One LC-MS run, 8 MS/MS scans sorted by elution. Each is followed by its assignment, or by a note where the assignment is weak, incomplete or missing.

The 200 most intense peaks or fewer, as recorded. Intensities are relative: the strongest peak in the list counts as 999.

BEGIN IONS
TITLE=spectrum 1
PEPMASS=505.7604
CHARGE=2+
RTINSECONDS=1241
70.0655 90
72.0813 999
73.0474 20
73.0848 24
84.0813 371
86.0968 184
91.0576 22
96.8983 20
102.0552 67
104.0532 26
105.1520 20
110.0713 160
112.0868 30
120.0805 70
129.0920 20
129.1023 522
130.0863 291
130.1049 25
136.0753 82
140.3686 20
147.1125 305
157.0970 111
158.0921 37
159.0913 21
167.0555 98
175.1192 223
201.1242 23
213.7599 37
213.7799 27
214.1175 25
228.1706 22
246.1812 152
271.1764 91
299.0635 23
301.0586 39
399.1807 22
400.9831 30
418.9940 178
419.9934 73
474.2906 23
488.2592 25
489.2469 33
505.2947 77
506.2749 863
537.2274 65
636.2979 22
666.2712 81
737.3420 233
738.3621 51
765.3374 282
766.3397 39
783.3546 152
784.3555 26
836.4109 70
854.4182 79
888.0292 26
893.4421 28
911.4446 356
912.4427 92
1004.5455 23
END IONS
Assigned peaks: 72.0813 is imm. V | 129.1023 is a2+ | 84.0813 is imm. K-NH3 | 911.4446 is y9+ | 147.1125 is y1+ | 130.0863 is y1-NH3+ | 765.3374 is b8+ | 737.3420 is a8+ | 246.1812 is y2+ | 157.0970 is b2+ | 912.4427 is y9+ 13C | 854.4182 is y8+ | 836.4109 is y8-H2O+ | 102.0552 is imm. E | 537.2274 is b6+ | 766.3397 is b8+ 13C | 214.1175 is b3+ | 130.1049 is a2+ 13C | 73.0848 is imm. V 13C | 474.2906 is y4+ | 636.2979 is b7+ | 228.1706 is y2-H2O+
Ranking:
1) VGGATEVEVK, carrying a sodium ion in place of a proton (+21.982 Da) at an undetermined site 0.90

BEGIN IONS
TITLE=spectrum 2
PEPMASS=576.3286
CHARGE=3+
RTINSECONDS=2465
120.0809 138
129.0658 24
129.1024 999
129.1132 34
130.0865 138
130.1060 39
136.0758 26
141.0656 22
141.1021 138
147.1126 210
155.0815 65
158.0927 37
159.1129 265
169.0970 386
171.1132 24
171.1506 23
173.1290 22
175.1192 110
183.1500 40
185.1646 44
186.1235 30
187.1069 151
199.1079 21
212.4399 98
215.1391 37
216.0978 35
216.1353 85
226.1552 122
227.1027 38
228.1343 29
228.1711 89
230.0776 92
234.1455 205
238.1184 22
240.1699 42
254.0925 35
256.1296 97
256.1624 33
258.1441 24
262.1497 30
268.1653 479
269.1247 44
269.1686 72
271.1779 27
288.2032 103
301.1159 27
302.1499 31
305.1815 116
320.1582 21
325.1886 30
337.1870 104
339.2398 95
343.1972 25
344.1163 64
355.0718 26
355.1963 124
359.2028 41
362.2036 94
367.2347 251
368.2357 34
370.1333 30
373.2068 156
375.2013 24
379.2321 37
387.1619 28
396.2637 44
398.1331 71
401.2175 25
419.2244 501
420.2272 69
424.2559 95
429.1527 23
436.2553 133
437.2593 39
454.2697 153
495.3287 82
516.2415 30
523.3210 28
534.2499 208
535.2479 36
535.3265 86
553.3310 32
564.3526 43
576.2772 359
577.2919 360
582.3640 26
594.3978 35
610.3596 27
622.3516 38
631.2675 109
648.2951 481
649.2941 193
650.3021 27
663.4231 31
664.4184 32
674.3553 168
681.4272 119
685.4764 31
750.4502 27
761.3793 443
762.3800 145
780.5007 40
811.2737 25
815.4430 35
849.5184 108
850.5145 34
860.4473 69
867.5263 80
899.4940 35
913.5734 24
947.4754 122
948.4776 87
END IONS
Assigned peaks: no assignments
Ranking: no confident match

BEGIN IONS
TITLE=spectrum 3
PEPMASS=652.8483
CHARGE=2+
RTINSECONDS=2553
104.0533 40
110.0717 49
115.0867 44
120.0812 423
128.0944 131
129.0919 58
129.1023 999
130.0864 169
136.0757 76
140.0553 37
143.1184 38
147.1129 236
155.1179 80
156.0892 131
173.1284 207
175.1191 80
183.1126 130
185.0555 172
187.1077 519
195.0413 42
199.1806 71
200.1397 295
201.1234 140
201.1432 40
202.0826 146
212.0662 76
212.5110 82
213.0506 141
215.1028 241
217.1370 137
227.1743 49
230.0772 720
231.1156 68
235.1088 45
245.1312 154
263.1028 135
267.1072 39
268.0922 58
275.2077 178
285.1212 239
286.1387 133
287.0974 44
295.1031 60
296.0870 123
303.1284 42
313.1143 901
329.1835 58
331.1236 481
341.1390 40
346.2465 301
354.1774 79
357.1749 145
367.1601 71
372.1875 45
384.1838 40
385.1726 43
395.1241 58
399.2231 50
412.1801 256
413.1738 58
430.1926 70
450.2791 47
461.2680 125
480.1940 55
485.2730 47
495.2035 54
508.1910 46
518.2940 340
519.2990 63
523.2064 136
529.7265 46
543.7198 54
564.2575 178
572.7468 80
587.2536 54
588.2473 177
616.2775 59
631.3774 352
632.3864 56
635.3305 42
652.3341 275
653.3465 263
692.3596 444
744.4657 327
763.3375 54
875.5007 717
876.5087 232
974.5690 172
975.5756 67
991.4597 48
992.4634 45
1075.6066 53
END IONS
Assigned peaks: no assignments
Ranking: not identified

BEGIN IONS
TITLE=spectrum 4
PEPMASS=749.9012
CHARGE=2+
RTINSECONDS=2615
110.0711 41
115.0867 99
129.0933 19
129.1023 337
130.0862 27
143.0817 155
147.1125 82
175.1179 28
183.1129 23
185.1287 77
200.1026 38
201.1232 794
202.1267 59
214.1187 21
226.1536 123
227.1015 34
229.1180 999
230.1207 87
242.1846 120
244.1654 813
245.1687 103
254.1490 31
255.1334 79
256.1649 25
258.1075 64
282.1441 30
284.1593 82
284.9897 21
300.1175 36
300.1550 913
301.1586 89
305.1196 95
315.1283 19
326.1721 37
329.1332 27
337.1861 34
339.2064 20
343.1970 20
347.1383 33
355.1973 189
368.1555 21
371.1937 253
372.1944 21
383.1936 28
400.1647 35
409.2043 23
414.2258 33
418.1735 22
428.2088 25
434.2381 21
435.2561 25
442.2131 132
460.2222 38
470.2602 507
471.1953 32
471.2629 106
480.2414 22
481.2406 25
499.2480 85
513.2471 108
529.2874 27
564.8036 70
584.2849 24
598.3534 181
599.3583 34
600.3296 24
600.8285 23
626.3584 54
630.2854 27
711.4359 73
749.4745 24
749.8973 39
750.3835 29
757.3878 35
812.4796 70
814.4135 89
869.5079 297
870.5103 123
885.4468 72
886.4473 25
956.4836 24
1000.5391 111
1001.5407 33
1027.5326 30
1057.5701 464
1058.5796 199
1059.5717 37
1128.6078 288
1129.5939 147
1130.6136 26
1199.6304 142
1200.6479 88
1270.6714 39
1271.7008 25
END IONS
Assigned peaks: no assignments
Ranking: none found

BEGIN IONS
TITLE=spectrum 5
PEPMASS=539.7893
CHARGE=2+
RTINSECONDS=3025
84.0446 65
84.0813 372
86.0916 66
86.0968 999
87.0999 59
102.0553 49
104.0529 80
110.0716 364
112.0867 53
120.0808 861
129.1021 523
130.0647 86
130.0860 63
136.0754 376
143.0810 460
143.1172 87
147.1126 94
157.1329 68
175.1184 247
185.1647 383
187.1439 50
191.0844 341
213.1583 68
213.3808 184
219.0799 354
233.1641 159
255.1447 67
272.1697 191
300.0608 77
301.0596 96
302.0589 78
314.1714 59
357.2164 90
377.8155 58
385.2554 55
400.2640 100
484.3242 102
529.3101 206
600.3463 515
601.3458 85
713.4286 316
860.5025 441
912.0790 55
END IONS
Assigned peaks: 86.0968 is imm. L/I | 120.0808 is imm. F | 600.3463 is y5+ | 860.5025 is y7+ | 84.0813 is imm. K-NH3 | 219.0799 is b2+ | 191.0844 is a2+ | 713.4286 is y6+ | 175.1184 is y1+ | 529.3101 is y4+ | 272.1697 is y2+ | 400.2640 is y3+ | 357.2164 is y6++ | 601.3458 is y5+ 13C | 104.0529 is imm. M | 255.1447 is y2-NH3+ | 84.0446 is imm. E-H2O | 87.0999 is imm. L/I 13C | 314.1714 is int LAE | 112.0867 is imm. R-NH3 | 102.0553 is imm. E
Ranking:
1) SMFLAEKPR 0.50
2) SMFIAEKPR 0.50

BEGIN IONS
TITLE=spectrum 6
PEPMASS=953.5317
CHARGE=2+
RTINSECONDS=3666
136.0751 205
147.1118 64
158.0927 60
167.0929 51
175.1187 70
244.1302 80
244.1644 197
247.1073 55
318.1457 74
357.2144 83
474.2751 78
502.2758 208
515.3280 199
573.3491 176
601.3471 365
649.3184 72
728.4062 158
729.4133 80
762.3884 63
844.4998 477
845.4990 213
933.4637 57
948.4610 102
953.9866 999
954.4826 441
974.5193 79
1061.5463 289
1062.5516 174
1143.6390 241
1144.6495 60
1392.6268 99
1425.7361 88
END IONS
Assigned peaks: 844.4998 is y8+ | 601.3471 is int PPLGHV | 1061.5463 is b9+ | 1143.6390 is y11+ | 845.4990 is y8+ 13C | 502.2758 is b4-H2O+ | 136.0751 is imm. Y | 244.1644 is y2+ | 1062.5516 is b9+ 13C | 948.4610 is b8+ | 1425.7361 is b13+ | 357.2144 is b3+ | 244.1302 is b2+ | 649.3184 is b5+ | 147.1118 is y1+ | 762.3884 is b6+ | 1144.6495 is y11+ 13C
Ranking:
1) KDLYEIGEIPPLGHVPK at M+1 0.99
Elemental formula: C89H141N21O25
Explained intensity: 53%

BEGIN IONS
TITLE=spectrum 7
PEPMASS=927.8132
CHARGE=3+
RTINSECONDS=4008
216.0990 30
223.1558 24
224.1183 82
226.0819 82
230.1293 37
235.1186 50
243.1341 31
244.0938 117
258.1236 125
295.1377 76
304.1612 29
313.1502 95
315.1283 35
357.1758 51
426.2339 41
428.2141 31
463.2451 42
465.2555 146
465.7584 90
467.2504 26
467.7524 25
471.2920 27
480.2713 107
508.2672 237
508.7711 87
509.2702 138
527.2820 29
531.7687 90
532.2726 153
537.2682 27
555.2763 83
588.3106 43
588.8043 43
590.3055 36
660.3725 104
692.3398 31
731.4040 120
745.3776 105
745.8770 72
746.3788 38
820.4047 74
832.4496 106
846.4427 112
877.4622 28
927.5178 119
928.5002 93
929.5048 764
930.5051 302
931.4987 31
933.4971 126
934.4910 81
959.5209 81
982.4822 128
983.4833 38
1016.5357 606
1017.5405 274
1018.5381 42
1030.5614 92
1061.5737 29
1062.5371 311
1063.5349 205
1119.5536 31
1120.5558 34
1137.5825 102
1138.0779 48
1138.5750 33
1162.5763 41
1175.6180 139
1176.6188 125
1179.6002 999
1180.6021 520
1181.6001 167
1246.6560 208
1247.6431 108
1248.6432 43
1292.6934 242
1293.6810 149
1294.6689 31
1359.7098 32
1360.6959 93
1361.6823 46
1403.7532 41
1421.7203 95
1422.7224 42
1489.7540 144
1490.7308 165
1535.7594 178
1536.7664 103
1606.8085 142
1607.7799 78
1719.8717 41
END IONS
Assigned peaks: no assignments
Ranking: no confident match

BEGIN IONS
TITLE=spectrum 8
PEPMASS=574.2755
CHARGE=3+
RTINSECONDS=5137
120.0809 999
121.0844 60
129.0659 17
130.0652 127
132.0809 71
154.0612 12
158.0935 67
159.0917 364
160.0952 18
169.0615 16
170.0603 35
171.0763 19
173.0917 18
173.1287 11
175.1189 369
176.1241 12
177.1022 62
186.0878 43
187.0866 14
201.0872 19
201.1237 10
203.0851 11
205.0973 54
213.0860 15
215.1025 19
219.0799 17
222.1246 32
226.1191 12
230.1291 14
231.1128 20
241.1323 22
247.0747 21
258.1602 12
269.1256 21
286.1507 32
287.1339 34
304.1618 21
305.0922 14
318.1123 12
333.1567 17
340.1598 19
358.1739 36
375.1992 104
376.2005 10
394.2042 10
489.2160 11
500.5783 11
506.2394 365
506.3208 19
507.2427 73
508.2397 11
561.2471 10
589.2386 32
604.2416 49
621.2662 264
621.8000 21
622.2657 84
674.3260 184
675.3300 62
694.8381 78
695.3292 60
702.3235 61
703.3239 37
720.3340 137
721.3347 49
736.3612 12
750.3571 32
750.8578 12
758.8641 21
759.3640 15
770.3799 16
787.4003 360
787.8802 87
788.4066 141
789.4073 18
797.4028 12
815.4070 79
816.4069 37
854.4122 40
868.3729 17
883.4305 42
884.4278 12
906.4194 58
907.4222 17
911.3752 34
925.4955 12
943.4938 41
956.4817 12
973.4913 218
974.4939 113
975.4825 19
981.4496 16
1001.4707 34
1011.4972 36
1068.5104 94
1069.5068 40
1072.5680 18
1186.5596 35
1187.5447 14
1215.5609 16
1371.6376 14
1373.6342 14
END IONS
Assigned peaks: no assignments
Ranking: unknown

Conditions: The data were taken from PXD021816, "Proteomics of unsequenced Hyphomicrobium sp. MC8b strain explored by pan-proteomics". This sample is of Hyphomicrobium sp. MC8b origin. Sample conditions: strain: MC8b; material: cells; medium: mineral minimal medium; time: exponential phase; genome: PRJEB40967. For digestion, trypsin was used. What were the spectra measured on? Q Exactive HF.